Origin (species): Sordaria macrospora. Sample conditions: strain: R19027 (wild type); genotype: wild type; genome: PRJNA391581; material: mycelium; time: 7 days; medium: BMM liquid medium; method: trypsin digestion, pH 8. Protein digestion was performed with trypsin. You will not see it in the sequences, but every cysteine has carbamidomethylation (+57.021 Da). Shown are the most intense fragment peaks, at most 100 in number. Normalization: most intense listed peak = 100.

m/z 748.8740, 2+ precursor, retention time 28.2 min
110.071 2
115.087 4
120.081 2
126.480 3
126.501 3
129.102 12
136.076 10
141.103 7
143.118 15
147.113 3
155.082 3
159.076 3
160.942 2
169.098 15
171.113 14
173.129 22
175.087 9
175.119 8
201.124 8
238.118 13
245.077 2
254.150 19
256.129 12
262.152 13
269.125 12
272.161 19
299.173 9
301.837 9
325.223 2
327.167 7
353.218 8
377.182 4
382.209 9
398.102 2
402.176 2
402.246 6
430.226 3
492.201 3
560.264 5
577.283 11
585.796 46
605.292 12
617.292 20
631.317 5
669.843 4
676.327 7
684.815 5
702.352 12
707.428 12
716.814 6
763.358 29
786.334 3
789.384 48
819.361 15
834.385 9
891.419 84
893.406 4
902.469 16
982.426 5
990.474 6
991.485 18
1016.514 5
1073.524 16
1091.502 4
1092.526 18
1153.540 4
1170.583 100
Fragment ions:
175.119: y(1) +R
402.246: y(3) +NI
631.317: y(5) +ND
702.352: y(6) +A
789.384: y(7) +S
902.469: y(8) +L
1016.514: y(9) +N
1073.524: y(10) +G
1170.583: y(11) +P
585.796: y(11)(2+)
669.843: y(13)(2+) +PA
159.076: b(2) +AS
256.129: b(3) +P
327.167: b(4) +A
238.118: b(3)-18
299.173: a(4)
254.150: internal LSA-18
269.125: internal PGN
272.161: internal LSA
382.209: internal PGNL
Peptide call: ASPAPGNLSANDNIR [0.99]
PTMs: none
Chemical formula: C61H101N21O23
Intensity explained: 45%
Cleavages seen: 11 of 14
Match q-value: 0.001
Protein match: ATP citrate synthase (acl1, A0A8S8ZNB4)
Position in protein: 21-35
Protein's organism: Sordaria macrospora
Specificity: one end was not made by the enzyme
Residues whose order the peaks leave open: A1-S2, N11-D12, N13-I14